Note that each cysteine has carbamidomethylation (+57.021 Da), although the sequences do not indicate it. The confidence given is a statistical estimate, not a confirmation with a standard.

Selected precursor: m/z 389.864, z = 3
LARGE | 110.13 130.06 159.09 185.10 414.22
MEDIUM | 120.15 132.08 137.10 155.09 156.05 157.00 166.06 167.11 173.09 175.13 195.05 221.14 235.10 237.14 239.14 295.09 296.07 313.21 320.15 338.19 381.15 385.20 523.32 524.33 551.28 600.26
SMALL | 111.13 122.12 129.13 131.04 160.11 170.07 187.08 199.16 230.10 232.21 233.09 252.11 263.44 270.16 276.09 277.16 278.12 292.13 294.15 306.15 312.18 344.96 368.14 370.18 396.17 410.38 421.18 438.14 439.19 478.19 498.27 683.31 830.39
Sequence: TVHTEWTQR[Label:13C(6)15N(4)], probability 98%
Elemental formula: C44[13C]6H76N12[15N]4O16
Monoisotopic mass: 1166.5708 Da
Backbone bonds with an ion: 5 of 8
From protein: Acylamino-acid-releasing enzyme (APEH, P13798)
Protein positions: 45-53
Protein's organism: Homo sapiens
Measured neutral mass: 1166.570 Da
Residues the ladder does not order: T1-H3, T4-E5
Identified fragments:
110.13: imm H
159.09: imm W
167.11: y1-H2O
173.09: a2
185.10: y1
295.09: y2-H2O
296.07: y2-NH3
313.21: y2
320.15: b3-H2O
338.19: b3
396.17: y3-H2O
414.22: y3
421.18: b4-H2O
600.26: y4
830.39: y6

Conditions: The origin of the sample is Homo sapiens. MS instrument: Orbitrap Fusion. Fragments were measured at unit resolution, so match them within 0.5 m/z.